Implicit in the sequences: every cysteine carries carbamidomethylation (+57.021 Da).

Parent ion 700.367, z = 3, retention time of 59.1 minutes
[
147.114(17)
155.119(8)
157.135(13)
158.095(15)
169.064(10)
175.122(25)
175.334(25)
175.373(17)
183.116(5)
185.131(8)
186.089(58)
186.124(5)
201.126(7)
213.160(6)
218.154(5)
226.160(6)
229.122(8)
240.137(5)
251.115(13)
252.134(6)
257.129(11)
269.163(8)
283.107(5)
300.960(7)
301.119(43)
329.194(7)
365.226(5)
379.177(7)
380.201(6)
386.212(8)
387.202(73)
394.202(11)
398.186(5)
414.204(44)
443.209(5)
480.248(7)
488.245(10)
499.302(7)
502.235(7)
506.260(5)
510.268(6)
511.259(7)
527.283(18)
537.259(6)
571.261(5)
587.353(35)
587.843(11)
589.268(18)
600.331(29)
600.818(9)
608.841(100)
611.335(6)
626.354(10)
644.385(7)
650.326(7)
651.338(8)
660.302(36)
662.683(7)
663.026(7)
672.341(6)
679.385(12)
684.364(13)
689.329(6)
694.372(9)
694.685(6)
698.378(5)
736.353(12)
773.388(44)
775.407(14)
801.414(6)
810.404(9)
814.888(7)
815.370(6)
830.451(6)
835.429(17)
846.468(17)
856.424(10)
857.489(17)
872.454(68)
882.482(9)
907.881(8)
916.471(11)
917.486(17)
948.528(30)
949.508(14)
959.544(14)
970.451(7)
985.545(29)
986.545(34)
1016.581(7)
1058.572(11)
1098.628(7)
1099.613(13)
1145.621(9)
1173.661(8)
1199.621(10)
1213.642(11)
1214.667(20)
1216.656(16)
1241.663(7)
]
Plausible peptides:
  (ac)-AHQTGIHATEELKEFFAK, 90%
PTMs: acetylation on the N-terminus; Chemical formula: C95H143N25O29; Calculated monoisotopic mass: 2098.0484 Da; Intensity explained: 9%; Bond coverage: 11 of 17; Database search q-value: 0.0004; Protein's organism: Homo sapiens; Neutral mass: 2098.079 Da; Order taken from the database: T4-G5, E10-F15
Fragment annotation: 147.114: y1+ | 251.115: b2+ | 916.471: y16-NH3++ | 394.202: b7++ | 694.372: precursor-H2O+++ | 201.126: y2-NH3+ | 650.326: b6+ | 1241.663: y10+ | 480.248: b9++ | 379.177: b3+ | 662.683: y17+++ | 694.685: precursor-NH3+++ | 537.259: b5+ | 801.414: y14-H2O++ | 365.226: y3+ | 218.154: y2+ | 183.116: y3++

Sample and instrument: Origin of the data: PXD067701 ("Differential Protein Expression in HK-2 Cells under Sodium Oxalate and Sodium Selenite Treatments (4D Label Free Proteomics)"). In terms of species, the sample is from Homo sapiens. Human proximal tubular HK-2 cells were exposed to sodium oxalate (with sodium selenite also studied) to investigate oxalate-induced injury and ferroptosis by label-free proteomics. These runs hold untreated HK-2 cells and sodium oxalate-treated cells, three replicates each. Recorded for this sample: strain: HK-2; material: cells. Digestion of the proteins employed trypsin. Measured on Q Exactive (HCD).